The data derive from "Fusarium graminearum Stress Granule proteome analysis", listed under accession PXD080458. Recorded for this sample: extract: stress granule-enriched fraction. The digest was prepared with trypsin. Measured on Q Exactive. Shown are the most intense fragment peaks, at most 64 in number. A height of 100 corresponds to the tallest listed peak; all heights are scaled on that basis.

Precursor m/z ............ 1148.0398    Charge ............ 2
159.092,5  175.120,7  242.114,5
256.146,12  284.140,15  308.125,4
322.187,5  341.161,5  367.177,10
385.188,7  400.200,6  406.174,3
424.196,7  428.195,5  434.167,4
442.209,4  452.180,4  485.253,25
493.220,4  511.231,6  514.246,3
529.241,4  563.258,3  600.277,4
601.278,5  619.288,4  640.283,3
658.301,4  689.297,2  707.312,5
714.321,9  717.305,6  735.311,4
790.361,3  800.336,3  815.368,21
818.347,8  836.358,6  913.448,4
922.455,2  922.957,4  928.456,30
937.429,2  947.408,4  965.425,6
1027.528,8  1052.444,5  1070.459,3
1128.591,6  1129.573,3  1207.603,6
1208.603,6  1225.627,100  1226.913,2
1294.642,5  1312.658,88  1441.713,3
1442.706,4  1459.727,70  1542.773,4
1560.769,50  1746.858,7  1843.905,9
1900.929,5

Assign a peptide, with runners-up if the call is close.
SGYSGPWTFSPTVLTNDYFR
Confidence in the match: almost certain

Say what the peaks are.
y(10) = 1225.627 | y(11) = 1312.658 | y(12) = 1459.727 | y(13) = 1560.769 | y(7) = 928.456 | y(3) = 485.253 | y(6) = 815.368 | int PW = 284.140 | int PW-CO = 256.146 | int PWT-H2O = 367.177 | y(15) = 1843.905 | y(5) = 714.321 | b(8)-H2O = 818.347 | y(8) = 1027.528 | y(14) = 1746.858 | int PWT = 385.188 | y(1) = 175.120 | b(9)-H2O = 965.425 | b(7)-H2O = 717.305 | y(10)-NH3 = 1208.603 | b(8) = 836.358 | y(10)-H2O = 1207.603 | y(16) = 1900.929 | y(11)-H2O = 1294.642 | int GPW = 341.161 | b(10)-H2O = 1052.444 | a(7) = 707.312 | imm W = 159.092 | int SGPW = 428.195 | y(2) = 322.187 | int SGP = 242.114 | y(4) = 600.277 | b(7) = 735.311 | int GPWT = 442.209 | b(5)-H2O = 434.167 | y(15) 2+ isotope = 922.957 | int PWTFS = 619.288 | b(3) = 308.125 | b(5) = 452.180 | y(13)-H2O = 1542.773 | y(15)-H2O 2+ = 913.448 | y(12)-NH3 = 1442.706 | b(10) = 1070.459 | y(12)-H2O = 1441.713 | y(15) 2+ = 922.455

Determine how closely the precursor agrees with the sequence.
We calculate m/z 1148.0395, so the error is +0.3 ppm.

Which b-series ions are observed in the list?
b3, b5, b7, b8 and b10.

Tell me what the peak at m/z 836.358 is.
m/z 836.358 represents b(8), namely the first 8 residues (SGYSGPWT), charge 1+.